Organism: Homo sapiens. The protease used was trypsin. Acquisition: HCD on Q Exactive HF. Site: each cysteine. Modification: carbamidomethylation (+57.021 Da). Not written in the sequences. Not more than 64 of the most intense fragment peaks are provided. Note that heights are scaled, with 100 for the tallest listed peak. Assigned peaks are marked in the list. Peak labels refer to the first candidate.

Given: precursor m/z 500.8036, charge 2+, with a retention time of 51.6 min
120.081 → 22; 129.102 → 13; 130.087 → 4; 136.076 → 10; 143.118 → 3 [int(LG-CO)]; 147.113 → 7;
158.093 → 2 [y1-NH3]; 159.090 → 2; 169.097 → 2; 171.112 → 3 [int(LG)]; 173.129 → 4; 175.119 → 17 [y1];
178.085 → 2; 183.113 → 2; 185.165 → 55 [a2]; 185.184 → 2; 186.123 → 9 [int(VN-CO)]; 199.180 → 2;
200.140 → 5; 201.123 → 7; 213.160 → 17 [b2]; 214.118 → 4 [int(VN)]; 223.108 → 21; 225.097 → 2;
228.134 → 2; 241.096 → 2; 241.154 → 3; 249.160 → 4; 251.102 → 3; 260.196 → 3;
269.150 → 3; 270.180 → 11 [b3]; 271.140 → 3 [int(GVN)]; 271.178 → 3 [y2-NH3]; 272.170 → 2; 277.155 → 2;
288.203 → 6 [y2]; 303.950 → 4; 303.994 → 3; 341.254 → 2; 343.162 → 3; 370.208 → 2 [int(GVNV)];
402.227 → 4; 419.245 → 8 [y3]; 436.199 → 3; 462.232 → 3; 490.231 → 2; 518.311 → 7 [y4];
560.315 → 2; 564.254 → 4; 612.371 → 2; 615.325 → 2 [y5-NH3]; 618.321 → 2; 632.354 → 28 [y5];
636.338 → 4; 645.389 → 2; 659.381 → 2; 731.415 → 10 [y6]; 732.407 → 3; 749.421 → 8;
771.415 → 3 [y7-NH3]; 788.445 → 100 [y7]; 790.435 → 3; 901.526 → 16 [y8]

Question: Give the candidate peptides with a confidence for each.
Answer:
  VLGVNVMLR [0.99]

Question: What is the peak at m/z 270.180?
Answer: At m/z 270.180: b3, corresponding to the first 3 residues (VLG), charge 1+.